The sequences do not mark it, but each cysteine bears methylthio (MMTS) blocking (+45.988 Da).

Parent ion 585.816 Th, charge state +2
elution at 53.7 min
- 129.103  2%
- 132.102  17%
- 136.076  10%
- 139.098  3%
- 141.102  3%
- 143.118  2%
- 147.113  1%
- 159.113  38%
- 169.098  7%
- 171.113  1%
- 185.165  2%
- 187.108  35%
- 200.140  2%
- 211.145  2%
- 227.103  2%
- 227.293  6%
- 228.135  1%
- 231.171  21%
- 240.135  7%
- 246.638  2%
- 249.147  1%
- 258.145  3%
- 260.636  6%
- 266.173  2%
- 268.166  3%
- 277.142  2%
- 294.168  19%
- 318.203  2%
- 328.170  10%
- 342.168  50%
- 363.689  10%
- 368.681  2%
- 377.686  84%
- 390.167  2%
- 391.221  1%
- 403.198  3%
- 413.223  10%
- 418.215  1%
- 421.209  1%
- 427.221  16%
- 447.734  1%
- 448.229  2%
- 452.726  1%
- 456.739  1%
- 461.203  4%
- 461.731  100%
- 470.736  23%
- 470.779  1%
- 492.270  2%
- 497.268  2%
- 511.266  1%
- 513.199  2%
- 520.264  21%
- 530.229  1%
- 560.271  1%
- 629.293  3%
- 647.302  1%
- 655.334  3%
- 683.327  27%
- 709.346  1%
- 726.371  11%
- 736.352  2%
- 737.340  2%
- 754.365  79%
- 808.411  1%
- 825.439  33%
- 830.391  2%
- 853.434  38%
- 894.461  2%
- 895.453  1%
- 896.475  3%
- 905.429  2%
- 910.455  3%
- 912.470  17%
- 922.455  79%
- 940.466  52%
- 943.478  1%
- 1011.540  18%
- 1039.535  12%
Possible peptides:
* RHPEYAVSVL | firm, 99%
Monoisotopic mass: 1169.6193 Da | Explained intensity: 89% | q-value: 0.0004 | From protein: Albumin (ALB, P02769) | Protein positions: 360-369 | Organism: Bos taurus | Neutral mass: 1169.617 Da | Cleavage: one end was not made by the enzyme
Fragment matches: 132.102: y1 | 136.076: imm(Y) | 143.118: int. AV-CO | 159.113: int. VS-CO | 169.098: int. VS-H2O | 171.113: int. AV | 187.108: int. VS | 227.103: int. PE | 231.171: y2 | 240.135: int. AVS-H2O | 258.145: int. AVS | 266.173: a2 | 277.142: b2-NH3 | 294.168: b2 | 318.203: y3 | 342.168: b5^2 | 368.681: b6-H2O^2 | 377.686: b6^2 | 390.167: int. PEY | 391.221: b3 | 418.215: b7-H2O^2 | 421.209: int. YAVS | 427.221: b7^2 | 461.203: int. PEYA | 461.731: b8-H2O^2 | 470.736: b8^2 | 492.270: a4 | 511.266: b9-H2O^2 | 520.264: b4 | 560.271: int. PEYAV | 647.302: int. PEYAVS | 655.334: a5 | 683.327: b5 | 726.371: a6 | 736.352: b6-H2O | 737.340: b6-NH3 | 754.365: b6 | 825.439: a7 | 853.434: b7 | 912.470: a8 | 922.455: b8-H2O | 940.466: b8 | 1011.540: a9 | 1039.535: b9

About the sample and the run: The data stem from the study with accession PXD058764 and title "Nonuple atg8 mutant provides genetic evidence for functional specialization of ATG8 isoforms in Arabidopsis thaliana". Sample origin: Arabidopsis thaliana. Experimental condition: strain: Col-0; material: seedlings, 7-day-old; extract: streptavidin pull-down of biotinylated proteins, on-bead trypsin digest. Protein cleavage by trypsin. Spectra were acquired by HCD fragmentation; the instrument was Orbitrap Exploris 480.